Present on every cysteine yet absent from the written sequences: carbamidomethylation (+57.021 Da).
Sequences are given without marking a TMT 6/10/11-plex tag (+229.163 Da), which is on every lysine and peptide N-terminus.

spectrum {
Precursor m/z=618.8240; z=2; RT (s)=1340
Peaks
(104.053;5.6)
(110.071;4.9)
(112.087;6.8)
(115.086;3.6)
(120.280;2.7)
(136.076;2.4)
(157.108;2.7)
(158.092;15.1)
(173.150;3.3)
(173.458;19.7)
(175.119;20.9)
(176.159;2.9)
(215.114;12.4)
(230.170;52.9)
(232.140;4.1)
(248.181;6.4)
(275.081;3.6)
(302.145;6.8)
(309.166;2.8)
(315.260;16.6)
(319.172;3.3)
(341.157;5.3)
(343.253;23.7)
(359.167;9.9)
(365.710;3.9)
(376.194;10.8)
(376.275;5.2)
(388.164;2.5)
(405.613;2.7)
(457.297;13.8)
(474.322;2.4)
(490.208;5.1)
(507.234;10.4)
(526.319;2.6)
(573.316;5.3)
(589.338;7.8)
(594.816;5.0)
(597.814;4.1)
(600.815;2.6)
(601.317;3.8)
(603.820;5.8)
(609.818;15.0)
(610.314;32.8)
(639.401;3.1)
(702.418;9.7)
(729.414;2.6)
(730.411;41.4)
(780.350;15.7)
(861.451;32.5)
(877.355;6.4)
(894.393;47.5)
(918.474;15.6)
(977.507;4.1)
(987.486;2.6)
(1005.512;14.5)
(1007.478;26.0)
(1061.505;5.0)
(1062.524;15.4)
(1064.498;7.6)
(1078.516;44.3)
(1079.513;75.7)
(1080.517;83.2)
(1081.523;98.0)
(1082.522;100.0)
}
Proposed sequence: LNCIMGSGR
Match confidence: very strong, 99%
Theoretical neutral mass: 1235.6318 Da
Error: +1.4 ppm
Intensity explained: 46%
Backbone bonds with an ion: 7 of 8
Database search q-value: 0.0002
Source protein: Disintegrin and metalloproteinase domain-containing protein 30 (ADAM30, Q9UKF2)
Protein positions: 359-367
Species: Homo sapiens
Precursor neutral mass: 1235.633 Da
Stretches of unproven order: C3-I4
Annotation: 175.119: y1, 232.140: y2, 319.172: y3, 376.194: y4, 507.234: y5, 780.350: y7, 894.393: y8, 343.253: b1, 457.297: b2, 730.411: b4, 861.451: b5, 918.474: b6, 1005.512: b7, 1062.524: b8, 157.108: y1-H2O, 158.092: y1-NH3, 215.114: y2-NH3, 302.145: y3-NH3, 359.167: y4-NH3, 490.208: y5-NH3, 987.486: b7-H2O, 315.260: a1, 589.338: a3, 702.418: a4, 977.507: a7, 609.818: p-H2O++, 610.314: p-NH3++, 388.164: internal-NCI, 104.053: imm(M), 112.087: imm(R-NH3), 230.170: cleaved tag

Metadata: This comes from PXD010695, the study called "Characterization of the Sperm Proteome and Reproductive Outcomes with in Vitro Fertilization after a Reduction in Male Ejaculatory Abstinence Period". Sample: Homo sapiens. Conditions of this sample: material: sperm from semen; clinical group: normal. The protein sample was treated with trypsin for digestion. Spectra from Orbitrap Fusion, fragmentation method HCD.